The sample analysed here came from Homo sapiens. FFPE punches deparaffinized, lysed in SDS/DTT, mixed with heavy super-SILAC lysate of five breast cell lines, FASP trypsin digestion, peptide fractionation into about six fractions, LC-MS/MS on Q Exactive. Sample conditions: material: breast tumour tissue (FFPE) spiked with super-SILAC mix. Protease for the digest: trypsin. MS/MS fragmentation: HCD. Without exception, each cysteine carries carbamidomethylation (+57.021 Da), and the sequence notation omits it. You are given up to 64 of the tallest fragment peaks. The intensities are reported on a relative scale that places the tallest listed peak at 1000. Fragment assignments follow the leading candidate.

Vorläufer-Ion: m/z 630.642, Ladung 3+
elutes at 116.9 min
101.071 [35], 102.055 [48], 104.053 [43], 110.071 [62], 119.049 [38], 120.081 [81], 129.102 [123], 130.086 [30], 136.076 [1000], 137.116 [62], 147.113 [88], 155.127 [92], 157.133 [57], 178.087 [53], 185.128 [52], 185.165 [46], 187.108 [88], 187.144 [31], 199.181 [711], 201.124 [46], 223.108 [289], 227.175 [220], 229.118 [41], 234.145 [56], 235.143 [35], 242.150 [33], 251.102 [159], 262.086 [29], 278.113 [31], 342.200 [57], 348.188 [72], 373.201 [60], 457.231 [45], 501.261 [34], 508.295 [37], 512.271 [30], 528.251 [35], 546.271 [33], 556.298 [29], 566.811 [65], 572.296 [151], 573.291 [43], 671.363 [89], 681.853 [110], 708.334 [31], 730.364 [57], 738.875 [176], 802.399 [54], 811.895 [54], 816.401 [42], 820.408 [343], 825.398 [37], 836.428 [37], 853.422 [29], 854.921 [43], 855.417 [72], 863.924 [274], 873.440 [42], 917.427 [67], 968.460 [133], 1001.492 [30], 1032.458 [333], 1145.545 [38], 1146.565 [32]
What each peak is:
147.113  y1
234.145  y2
348.188  y3
566.811  y9 2+
681.853  y11 2+
738.875  y12 2+
820.408  y13 2+
863.924  y14 2+
251.102  b2
129.102  y1-H2O
130.086  y1-NH3
730.364  y12-NH3 2+
811.895  y13-NH3 2+
854.921  y14-H2O 2+
855.417  y14-NH3 2+
223.108  a2
199.181  internal-II-CO
227.175  internal-II
278.113  internal-YN
102.055  immonium E
136.076  immonium Y
Peptide candidates:
#1 YSYNTEWRSEIINSK - 99%
Mods: none
Cleavages seen: 8 of 14
Neutral mass: 1888.904 Da